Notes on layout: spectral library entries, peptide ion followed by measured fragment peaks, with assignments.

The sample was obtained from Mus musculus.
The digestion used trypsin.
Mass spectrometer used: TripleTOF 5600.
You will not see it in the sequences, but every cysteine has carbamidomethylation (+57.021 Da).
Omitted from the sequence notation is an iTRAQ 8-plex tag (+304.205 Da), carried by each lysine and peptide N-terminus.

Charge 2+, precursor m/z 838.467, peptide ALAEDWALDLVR
m/z 141.095 I 26
m/z 143.102 I 24
m/z 159.089 I 24 ion Imm-W
m/z 160.084 I 20
m/z 163.105 I 18
m/z 171.053 I 20
m/z 175.122 I 60 ion y1+
m/z 190.002 I 18
m/z 201.183 I 57
m/z 203.176 I 20
m/z 205.190 I 20
m/z 219.188 I 33
m/z 221.193 I 24
m/z 243.121 I 18
m/z 246.243 I 18
m/z 255.085 I 50
m/z 305.213 I 37 ion tag ion
m/z 323.221 I 22
m/z 375.256 I 18
m/z 376.237 I 30
m/z 376.255 I 95 ion b1+
m/z 387.275 I 80 ion y3+
m/z 418.228 I 20
m/z 418.297 I 24
m/z 420.248 I 23
m/z 437.405 I 20
m/z 445.196 I 20
m/z 451.313 I 53
m/z 461.336 I 24 ion a2+
m/z 489.328 I 58 ion b2+
m/z 545.287 I 23
m/z 548.369 I 44
m/z 560.365 I 22 ion b3+
m/z 568.308 I 18
m/z 633.343 I 18
m/z 689.417 I 29 ion b4+
m/z 736.326 I 25
m/z 777.381 I 31
m/z 779.423 I 17
m/z 804.432 I 62 ion b5+
m/z 872.474 I 42
m/z 872.502 I 84 ion y7+
m/z 872.521 I 20
m/z 898.446 I 16
m/z 953.475 I 17
m/z 962.533 I 18
m/z 987.509 I 40 ion y8+
m/z 991.550 I 18
m/z 1045.520 I 25
m/z 1061.575 I 31 ion b7+
m/z 1098.551 I 18 ion y9-H2O+
m/z 1116.578 I 22 ion y9+
m/z 1187.591 I 56 ion y10+
m/z 1187.628 I 42
m/z 1257.684 I 37
m/z 1289.675 I 35 ion b9+
m/z 1300.671 I 20
m/z 1300.707 I 73 ion y11+
m/z 1371.669 I 22
m/z 1371.714 I 100
m/z 1371.747 I 94
m/z 1457.754 I 40
m/z 1670.692 I 21
m/z 1969.947 I 17
ID confidence: 99%

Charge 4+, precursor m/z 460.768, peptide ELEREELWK
m/z 110.072 I 24
m/z 126.040 I 12
m/z 130.066 I 24
m/z 130.092 I 12
m/z 132.082 I 30
m/z 136.076 I 89
m/z 141.097 I 49
m/z 142.066 I 12
m/z 143.104 I 51
m/z 145.102 I 26
m/z 145.113 I 16
m/z 147.110 I 40
m/z 153.109 I 37
m/z 159.091 I 99 ion Imm-W
m/z 159.105 I 24
m/z 160.089 I 56
m/z 161.114 I 13
m/z 162.101 I 15
m/z 163.096 I 14
m/z 170.061 I 17
m/z 171.059 I 17
m/z 172.077 I 12
m/z 175.120 I 46
m/z 187.054 I 26
m/z 188.154 I 14
m/z 201.183 I 96
m/z 203.184 I 47
m/z 205.193 I 16
m/z 219.192 I 36
m/z 221.198 I 29
m/z 269.125 I 13
m/z 274.187 I 55
m/z 304.223 I 12
m/z 305.201 I 11
m/z 305.216 I 33
m/z 323.225 I 27
m/z 376.247 I 15
m/z 418.298 I 45
m/z 420.238 I 100
m/z 434.251 I 43 ion b1+
m/z 434.270 I 25
m/z 440.281 I 20
m/z 451.317 I 95 ion y1+
m/z 487.243 I 14
m/z 524.325 I 13
m/z 547.335 I 12 ion b2+
m/z 548.333 I 13
m/z 555.302 I 31
m/z 555.327 I 18
m/z 581.365 I 13
m/z 582.326 I 13
m/z 583.296 I 13
m/z 602.340 I 12 ion b7++
m/z 629.330 I 12
m/z 637.400 I 12 ion y2+
m/z 696.383 I 11
m/z 758.364 I 21
m/z 845.557 I 12
m/z 899.450 I 12
m/z 933.527 I 13
m/z 1031.489 I 21
m/z 1062.567 I 31 ion a6+
m/z 1090.563 I 36 ion b6+
m/z 1144.589 I 21
ID confidence: 99%

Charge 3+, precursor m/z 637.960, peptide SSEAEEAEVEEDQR
m/z 102.055 I 9 ion Imm-E
m/z 143.104 I 8
m/z 145.104 I 6
m/z 155.079 I 8
m/z 157.101 I 7
m/z 158.080 I 13
m/z 159.105 I 11
m/z 160.088 I 100
m/z 163.101 I 29
m/z 166.102 I 8
m/z 171.097 I 5
m/z 175.117 I 8 ion y1+
m/z 181.118 I 7
m/z 183.076 I 5
m/z 189.114 I 6
m/z 201.084 I 10
m/z 229.126 I 5
m/z 241.080 I 8
m/z 259.093 I 5
m/z 268.133 I 7
m/z 303.173 I 22 ion y2+
m/z 303.184 I 20
m/z 312.118 I 5
m/z 317.152 I 8
m/z 317.176 I 5
m/z 318.182 I 6
m/z 323.181 I 24
m/z 392.246 I 9 ion b1+
m/z 401.177 I 6 ion y3-NH3+
m/z 401.360 I 6
m/z 418.206 I 7 ion y3+
m/z 456.237 I 6
m/z 461.263 I 8 ion b2-H2O+
m/z 469.223 I 5
m/z 479.282 I 12 ion b2+
m/z 547.244 I 12 ion y4+
m/z 547.334 I 5
m/z 580.324 I 6 ion a3+
m/z 581.343 I 5
m/z 590.312 I 10 ion b3-H2O+
m/z 608.315 I 35 ion b3+
m/z 658.296 I 6
m/z 662.371 I 6
m/z 676.293 I 38 ion y5+
m/z 679.344 I 17 ion b4+
m/z 679.375 I 10
m/z 775.311 I 7
m/z 775.358 I 21 ion y6+
m/z 775.404 I 7
m/z 777.373 I 6
m/z 808.405 I 30 ion b5+
m/z 904.387 I 10 ion y7+
m/z 904.419 I 10
m/z 909.451 I 5 ion a6+
m/z 937.421 I 18
m/z 937.445 I 15 ion b6+
m/z 942.407 I 6
m/z 951.440 I 5
m/z 975.454 I 9 ion y8+
m/z 1008.453 I 5
m/z 1008.517 I 10
m/z 1104.501 I 5 ion y9+
m/z 1115.514 I 6
m/z 1137.525 I 8 ion b8+
ID confidence: 99%